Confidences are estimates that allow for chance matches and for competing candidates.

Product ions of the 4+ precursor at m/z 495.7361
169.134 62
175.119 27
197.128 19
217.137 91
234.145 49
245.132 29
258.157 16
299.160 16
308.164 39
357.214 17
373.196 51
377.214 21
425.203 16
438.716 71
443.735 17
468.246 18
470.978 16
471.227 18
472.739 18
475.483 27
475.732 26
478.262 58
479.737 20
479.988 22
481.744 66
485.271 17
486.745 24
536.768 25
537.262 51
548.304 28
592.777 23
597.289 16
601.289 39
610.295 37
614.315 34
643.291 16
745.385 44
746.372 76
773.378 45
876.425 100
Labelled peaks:
ion	m/z
y1 +R	175.119
y3 +TT	377.214
y4 +T	478.262
y5^2+ +H	308.164
y7^2+ +N[-17.0265]H	425.203
y8^2+ +L	481.744
y10^2+ +EQ	610.295
b3 +KLD	357.214
b4 +Q	485.271
b5 +E	614.315
y2-H2O	258.157
y5-H2O^2+	299.160
y8-H2O^2+	472.739
y9-H2O^2+	536.768
y9-NH3^2+	537.262
y10-H2O^2+	601.289
b4-NH3	468.246
b5-NH3	597.289
parent-CH4SO^4+	479.737
parent-CH4SO^4+ M+1	479.988
Ranking: {"KLDQEM[+15.9949]EQLN[-17.0265]HHTTTR": 0.70, "other": 0.30}
Observed mass: 1978.915 Da

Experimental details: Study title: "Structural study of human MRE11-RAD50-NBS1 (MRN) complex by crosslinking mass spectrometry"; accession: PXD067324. This sample is of Homo sapiens origin. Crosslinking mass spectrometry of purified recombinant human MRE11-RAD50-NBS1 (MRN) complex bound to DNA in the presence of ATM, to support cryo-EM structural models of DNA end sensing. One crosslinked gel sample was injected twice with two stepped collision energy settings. Sample conditions: material: purified recombinant MRN complex with ATM and DNA; strain: Expi293F (expression host); treatment: BS3 crosslinking with 80 bp dsDNA, ATP and ATM; extract: in-gel trypsin digest. The digestion used trypsin. Source instrument: Orbitrap Exploris 480. Multiply charged fragments may be listed at their singly charged m/z, since the data were charge-deconvoluted.